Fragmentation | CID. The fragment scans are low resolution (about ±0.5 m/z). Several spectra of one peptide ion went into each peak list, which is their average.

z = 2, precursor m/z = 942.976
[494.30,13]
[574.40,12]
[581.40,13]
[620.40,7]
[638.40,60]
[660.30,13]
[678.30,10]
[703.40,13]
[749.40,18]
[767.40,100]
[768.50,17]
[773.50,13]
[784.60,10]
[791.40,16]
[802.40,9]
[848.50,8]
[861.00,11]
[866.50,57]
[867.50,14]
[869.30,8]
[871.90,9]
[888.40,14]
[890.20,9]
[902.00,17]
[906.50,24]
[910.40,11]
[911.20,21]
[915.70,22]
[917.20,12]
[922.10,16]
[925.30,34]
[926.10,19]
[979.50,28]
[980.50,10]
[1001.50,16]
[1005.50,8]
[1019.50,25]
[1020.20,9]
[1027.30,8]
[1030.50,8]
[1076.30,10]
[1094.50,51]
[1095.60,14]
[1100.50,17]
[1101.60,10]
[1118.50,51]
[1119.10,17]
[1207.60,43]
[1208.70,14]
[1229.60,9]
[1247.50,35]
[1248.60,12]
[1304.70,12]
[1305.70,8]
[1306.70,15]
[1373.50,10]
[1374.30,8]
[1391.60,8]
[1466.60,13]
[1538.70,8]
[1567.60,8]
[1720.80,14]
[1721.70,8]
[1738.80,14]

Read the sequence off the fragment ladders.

Neutral precursor mass: 1883.937 Da, from m/z 942.976 at charge 2+.

y ions, from the C-terminus, starting at water plus a proton (19.018):
y? 494.30: +475.28 = a stretch of undetermined residues
y? 581.40: +87.10 = S
y? 638.40: +57.00 = G
y? 767.40: +129.00 = E
y? 866.50: +99.10 = V
y? 979.50: +113.00 = L/I
y? 1094.50: +115.00 = D
y? 1207.60: +113.10 = L/I
y? 1306.70: +99.10 = V
y? 1466.60: +159.90 = a gap (could be C + G, in either order)
y? 1567.60: +101.00 = T
Spacing between the final y ion and MH+: 317.34 = a gap (could be M + W, in either order)

For the b series, read from the N-terminus and start from a proton (1.007):
b? 678.30: +677.29 = a stretch of undetermined residues
b? 791.40: +113.10 = L/I
b? 906.50: +115.10 = D
b? 1019.50: +113.00 = L/I
b? 1118.50: +99.00 = V
b? 1247.50: +129.00 = E
b? 1304.70: +57.20 = G
b? 1391.60: +86.90 = S
b? 1538.70: +147.10 = perhaps F, or M(+15.99)
b? 1738.80: +200.10 = a gap (could be A + E, or C + P, or L/I + S, or T + V, in either order)
Whole peptide (MH+, less water) minus the last b ion: 128.13 = K/Q

These singly charged ions give only part of the sequence: {317.34}T{159.90}VLDLVEGS{147.10}{200.10}(K/Q). Mass does not tell L from I, so L stands for either.

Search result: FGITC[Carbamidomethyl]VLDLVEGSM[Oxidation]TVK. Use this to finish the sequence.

317.34 Da is FGI, whose residues add up to 317.174.
159.90 Da is C[Carbamidomethyl], whose residues add up to 160.031.
147.10 Da is M[Oxidation], whose residues add up to 147.035.
200.10 Da is TV, whose residues add up to 200.116.
Calculated mass 1883.937 Da; observed 1883.937 Da.

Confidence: very high
Fragment annotation: 494.30 [y4], 581.40 [y5], 638.40 [y6], 767.40 [y7], 866.50 [y8], 979.50 [y9], 1094.50 [y10], 1207.60 [y11], 1306.70 [y12], 1466.60 [y13], 1567.60 [y14], 784.60 [y14++], 869.30 [y16++], 678.30 [b6], 791.40 [b7], 906.50 [b8], 1019.50 [b9], 1118.50 [b10], 1247.50 [b11], 1304.70 [b12], 1391.60 [b13], 1538.70 [b14], 1738.80 [b16], 620.40 [y6-H2O], 749.40 [y7-H2O], 660.30 [b6-H2O], 888.40 [b8-H2O], 1001.50 [b9-H2O], 1100.50 [b10-H2O], 1229.60 [b11-H2O], 1720.80 [b16-H2O or y16-NH3], 768.50 [y7 M+1], 867.50 [y8 M+1], 980.50 [y9 M+1], 1095.60 [y10 M+1], 1101.60 [b10-H2O M+1], 1208.70 [y11 M+1], 1248.60 [b11 M+1], 1305.70 [b12 M+1]